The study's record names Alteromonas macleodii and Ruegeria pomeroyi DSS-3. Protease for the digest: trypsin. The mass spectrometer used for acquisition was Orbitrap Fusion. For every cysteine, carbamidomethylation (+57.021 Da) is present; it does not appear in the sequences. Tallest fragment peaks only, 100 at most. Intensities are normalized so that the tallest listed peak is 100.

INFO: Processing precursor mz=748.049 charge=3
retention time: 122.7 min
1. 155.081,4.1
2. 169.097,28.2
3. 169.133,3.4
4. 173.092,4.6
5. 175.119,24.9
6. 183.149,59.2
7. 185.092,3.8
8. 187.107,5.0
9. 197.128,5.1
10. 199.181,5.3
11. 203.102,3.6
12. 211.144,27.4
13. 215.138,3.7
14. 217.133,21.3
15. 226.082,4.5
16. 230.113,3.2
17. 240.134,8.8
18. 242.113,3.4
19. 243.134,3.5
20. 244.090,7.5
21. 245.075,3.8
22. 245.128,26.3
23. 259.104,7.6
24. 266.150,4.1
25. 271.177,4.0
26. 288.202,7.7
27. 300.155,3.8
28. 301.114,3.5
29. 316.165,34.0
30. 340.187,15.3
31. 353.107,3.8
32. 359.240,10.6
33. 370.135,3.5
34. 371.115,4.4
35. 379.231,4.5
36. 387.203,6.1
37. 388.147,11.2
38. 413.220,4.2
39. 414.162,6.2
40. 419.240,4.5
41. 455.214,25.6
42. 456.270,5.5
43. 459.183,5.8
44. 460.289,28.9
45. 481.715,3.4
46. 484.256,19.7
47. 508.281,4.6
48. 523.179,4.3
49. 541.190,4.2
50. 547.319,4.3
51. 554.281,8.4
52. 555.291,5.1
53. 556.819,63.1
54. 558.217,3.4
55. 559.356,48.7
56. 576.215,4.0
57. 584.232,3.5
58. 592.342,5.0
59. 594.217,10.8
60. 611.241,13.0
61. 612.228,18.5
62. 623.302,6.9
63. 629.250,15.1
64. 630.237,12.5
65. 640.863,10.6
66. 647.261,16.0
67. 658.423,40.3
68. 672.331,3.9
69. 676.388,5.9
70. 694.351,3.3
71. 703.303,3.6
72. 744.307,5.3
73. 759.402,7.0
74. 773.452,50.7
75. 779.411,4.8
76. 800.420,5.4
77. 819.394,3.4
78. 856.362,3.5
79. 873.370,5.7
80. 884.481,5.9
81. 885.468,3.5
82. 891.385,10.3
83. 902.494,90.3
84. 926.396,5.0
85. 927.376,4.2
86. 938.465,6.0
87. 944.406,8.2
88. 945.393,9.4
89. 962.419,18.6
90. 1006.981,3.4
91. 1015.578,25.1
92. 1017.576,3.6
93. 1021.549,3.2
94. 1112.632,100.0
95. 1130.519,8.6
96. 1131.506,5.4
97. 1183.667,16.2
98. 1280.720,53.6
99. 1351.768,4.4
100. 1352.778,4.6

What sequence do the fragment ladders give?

Converting the precursor at m/z 748.049 (3+) to neutral mass gives 2241.125 Da.

The y ions, taken from the C-terminus, build up from water plus a proton (19.018):
y1 175.119: +156.101 = R
y2 288.202: +113.083 = L/I
y3 359.240: +71.038 = A
y4 460.289: +101.049 = T
y5 559.356: +99.067 = V
y6 658.423: +99.067 = V
y7 773.452: +115.029 = D
y8 902.494: +129.042 = E
y9 1015.578: +113.084 = L/I
y10 1112.632: +97.054 = P
y11 1183.667: +71.035 = A
y12 1280.720: +97.053 = P
y13 1351.768: +71.048 = A
From the end of the y ladder to the whole peptide (MH+): 890.36 = an unassigned stretch

Take a proton (1.007) as the start and read the b series from the N-terminus:
b? 259.104: +258.097 = a mass that would fit E + E
b? 388.147: +129.043 = E
b? 647.261: +259.114 = possibly C(+57.02) + V, or M + Q (order not shown)
b? 891.385: +244.124 = possibly F + P, or L/I + M (order not shown)
b? 962.419: +71.034 = A
b? 1130.519: +168.100 = possibly A + P (order not shown)

That gives <258.097>E<259.114><244.124>APAPLEDVVTALR; these steps do not settle the rest. L = Leu or Ile.

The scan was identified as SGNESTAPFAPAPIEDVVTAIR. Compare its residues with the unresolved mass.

258.097 = SGN (calculated 258.096)
259.114 = STA (calculated 259.117)
244.124 = PF (calculated 244.121)
Calculated mass 2241.128 Da; observed 2241.125 Da.

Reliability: high
Peak labels:
- 155.08: TA-H2O internal
- 169.10: AP internal
- 173.09: TA internal
- 175.12: y1+
- 183.15: PI-CO internal
- 211.14: PI internal
- 215.14: IE-CO internal
- 217.13: PF-CO internal
- 240.13: APA internal
- 243.13: IE internal
- 245.08: ED internal
- 245.13: PF internal
- 259.10: b3+
- 266.15: PAP internal
- 271.18: y2-NH3+
- 288.20: y2+
- 301.11: GNE internal
- 316.17: APF internal
- 340.19: PIE internal
- 359.24: y3+
- 370.14: b4-H2O+
- 371.12: b4-NH3+
- 379.23: PAPI internal
- 387.20: APFA internal
- 388.15: b4+
- 413.22: PFAP internal
- 455.21: PIED internal
- 460.29: y4+
- 484.26: PFAPA internal
- 554.28: PIEDV internal
- 556.82: y10++
- 558.22: b6-H2O+
- 559.36: y5+
- 592.34: y11++
- 623.30: PAPIED internal
- 629.25: b7-H2O+
- 630.24: b7-NH3+
- 640.86: y12++
- 647.26: b7+
- 658.42: y6+
- 676.39: y13++
- 773.45: y7+
- 873.37: b9-H2O+
- 884.48: y17++
- 885.47: y8-NH3+
- 891.39: b9+
- 902.49: y8+
- 944.41: b10-H2O+
- 945.39: b10-NH3+
- 962.42: b10+
- 1015.58: y9+
- 1112.63: y10+
- 1130.52: b12+
- 1183.67: y11+
- 1280.72: y12+
- 1351.77: y13+
- 1352.78: y13+ M+1